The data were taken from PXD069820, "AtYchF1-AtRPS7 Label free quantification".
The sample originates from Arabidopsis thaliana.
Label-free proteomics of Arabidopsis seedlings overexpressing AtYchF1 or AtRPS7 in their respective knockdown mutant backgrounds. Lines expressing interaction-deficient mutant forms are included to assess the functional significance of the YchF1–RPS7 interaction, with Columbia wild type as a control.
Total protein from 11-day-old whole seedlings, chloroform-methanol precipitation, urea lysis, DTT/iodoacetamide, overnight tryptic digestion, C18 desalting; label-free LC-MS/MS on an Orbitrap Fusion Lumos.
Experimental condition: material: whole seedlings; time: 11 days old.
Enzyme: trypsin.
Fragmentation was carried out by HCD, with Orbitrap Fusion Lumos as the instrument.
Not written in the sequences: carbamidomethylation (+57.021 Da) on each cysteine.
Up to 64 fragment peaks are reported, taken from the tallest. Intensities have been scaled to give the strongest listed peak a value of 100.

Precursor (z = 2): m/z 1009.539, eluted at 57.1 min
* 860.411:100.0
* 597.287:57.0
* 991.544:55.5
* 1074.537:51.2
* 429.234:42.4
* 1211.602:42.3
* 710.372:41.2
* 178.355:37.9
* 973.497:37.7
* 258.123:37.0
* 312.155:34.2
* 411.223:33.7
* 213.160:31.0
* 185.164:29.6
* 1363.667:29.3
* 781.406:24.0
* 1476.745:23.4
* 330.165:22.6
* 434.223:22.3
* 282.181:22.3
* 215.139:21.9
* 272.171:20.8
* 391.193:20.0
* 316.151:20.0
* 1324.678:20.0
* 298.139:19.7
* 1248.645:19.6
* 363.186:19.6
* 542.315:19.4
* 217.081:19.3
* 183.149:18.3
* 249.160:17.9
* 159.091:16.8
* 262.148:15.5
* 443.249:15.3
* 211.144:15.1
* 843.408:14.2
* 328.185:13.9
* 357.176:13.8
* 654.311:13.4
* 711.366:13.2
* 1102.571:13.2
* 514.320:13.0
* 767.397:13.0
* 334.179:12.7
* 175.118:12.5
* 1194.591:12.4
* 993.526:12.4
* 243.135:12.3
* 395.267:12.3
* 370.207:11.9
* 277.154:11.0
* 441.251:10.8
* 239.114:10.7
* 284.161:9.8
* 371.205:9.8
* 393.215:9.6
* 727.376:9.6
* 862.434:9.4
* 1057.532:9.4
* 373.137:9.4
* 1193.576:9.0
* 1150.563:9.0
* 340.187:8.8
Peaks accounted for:
m/z 363.19: y3
m/z 434.22: y4
m/z 597.29: y5
m/z 710.37: y6
m/z 781.41: y7
m/z 991.54: y9
m/z 1248.65: y11
m/z 1363.67: y12
m/z 1476.75: y13
m/z 213.16: b2
m/z 328.19: b3
m/z 429.23: b4
m/z 542.32: b5
m/z 1102.57: y10-NH3
m/z 411.22: b4-H2O
m/z 185.16: a2
m/z 514.32: a5
m/z 282.18: PLA internal
m/z 298.14: VDT-H2O internal
m/z 312.16: DTL-H2O internal
m/z 316.15: VDT internal
m/z 330.17: DTL internal
m/z 373.14: DEQ internal
m/z 395.27: PLAI internal
m/z 443.25: DTLI internal
Peptide call: IVDTLIDEQPLAIYATDK - 99%
PTMs: none
Chemical formula: C91H148N20O31
Calculated mass: 2017.0619 Da
Explained intensity: 46%
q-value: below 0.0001
Observed mass: 2017.063 Da
Order not fixed by the main ion series: I1-V2, E8-Q9, P10-L11, T16-K18
Likely also present: WAIENLADKGDTIYIIHTLPLSGDESR/3 at m/z 1009.85, with y1 175.12, b2 258.12, y2 262.15, b3 371.21, y3 391.19, b6 727.38, y8 860.41, y9 973.50, y10 1074.54, y11 1211.60, y12 1324.68